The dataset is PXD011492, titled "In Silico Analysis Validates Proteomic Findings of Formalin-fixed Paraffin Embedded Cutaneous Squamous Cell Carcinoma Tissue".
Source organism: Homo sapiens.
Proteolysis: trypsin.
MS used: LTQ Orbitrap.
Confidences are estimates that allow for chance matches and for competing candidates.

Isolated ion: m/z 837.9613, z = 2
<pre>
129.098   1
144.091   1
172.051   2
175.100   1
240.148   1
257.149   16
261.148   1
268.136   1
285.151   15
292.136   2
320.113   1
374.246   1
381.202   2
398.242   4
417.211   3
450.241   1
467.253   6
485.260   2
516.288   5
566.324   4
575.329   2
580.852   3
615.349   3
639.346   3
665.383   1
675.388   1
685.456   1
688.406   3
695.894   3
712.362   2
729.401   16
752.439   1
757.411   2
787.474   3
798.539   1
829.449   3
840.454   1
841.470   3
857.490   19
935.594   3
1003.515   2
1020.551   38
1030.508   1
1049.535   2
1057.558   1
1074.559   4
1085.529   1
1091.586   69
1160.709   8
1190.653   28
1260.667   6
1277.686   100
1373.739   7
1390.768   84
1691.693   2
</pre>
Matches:
1. (cam)-NLLSVAYKNVVGGQR	0.85
Elemental formula: C73H123N23O22; Calculated mass: 1673.9213 Da; Source protein: 14-3-3 protein sigma (SFN, P31947); Location: 42-56; Measured neutral mass: 1673.908 Da; Order not fixed by the main ion series: G12-R15
Fragment assignments:
| m/z | ion |
|---|---|
| 417.211 | y4 |
| 516.288 | y5 |
| 615.349 | y6 |
| 729.401 | y7 |
| 857.490 | y8 |
| 1020.551 | y9 |
| 1091.586 | y10 |
| 1190.653 | y11 |
| 1277.686 | y12 |
| 639.346 | y12++ |
| 1390.768 | y13 |
| 695.894 | y13++ |
| 752.439 | y14++ |
| 285.151 | b2 |
| 398.242 | b3 |
| 485.260 | b4 |
| 712.362 | y7-NH3 |
| 840.454 | y8-NH3 |
| 1003.515 | y9-NH3 |
| 1074.559 | y10-NH3 |
| 1260.667 | y12-NH3 |
| 1373.739 | y13-NH3 |
| 467.253 | b4-H2O |
| 566.324 | b5-H2O |
| 829.449 | precursor-NH3++ |